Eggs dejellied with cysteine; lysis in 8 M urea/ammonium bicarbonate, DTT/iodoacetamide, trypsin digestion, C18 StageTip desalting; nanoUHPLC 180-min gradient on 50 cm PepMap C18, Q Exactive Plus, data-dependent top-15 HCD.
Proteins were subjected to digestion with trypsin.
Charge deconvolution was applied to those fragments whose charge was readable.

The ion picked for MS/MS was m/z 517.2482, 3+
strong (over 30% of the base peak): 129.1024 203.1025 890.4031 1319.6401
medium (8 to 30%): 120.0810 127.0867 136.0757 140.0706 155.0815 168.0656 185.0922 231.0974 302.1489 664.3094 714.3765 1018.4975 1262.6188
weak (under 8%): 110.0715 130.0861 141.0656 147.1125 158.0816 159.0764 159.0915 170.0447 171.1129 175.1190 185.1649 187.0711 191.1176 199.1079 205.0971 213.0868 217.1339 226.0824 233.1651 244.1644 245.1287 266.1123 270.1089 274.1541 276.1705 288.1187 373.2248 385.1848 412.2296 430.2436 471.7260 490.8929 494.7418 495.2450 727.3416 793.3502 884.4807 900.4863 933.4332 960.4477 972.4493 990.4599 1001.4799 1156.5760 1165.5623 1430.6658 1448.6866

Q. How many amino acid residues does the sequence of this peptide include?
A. 12 residues.

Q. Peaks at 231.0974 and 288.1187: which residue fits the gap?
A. Spacing 57.0213 -> glycine (G), residue mass 57.0215.

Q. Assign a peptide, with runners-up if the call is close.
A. TEGPFKPEYYRY (high)

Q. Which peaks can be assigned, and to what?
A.
| m/z | ion |
|---|---|
| 120.0810 | immonium F |
| 127.0867 | int. GP-CO |
| 136.0757 | immonium Y |
| 155.0815 | int. GP |
| 159.0764 | int. EG-CO |
| 187.0711 | int. EG |
| 203.1025 | a2 |
| 213.0868 | b2-H2O |
| 217.1339 | int. PF-CO |
| 231.0974 | b2 |
| 245.1287 | int. PF |
| 270.1089 | b3-H2O |
| 276.1705 | int. FK |
| 288.1187 | b3 |
| 302.1489 | int. GPF |
| 373.2248 | int. PFK |
| 430.2436 | int. GPFK |
| 664.3094 | y4 |
| 793.3502 | y5 |
| 890.4031 | y6 |
| 1001.4799 | y7-NH3 |
| 1018.4975 | y7 |
| 1165.5623 | y8 |
| 1262.6188 | y9 |
| 1319.6401 | y10 |
| 1430.6658 | y11-H2O |
| 1448.6866 | y11 |

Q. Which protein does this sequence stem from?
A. Adenosylhomocysteinase (NEMVEDRAFT_v1g234207, A7RME1), residues 423 to 434.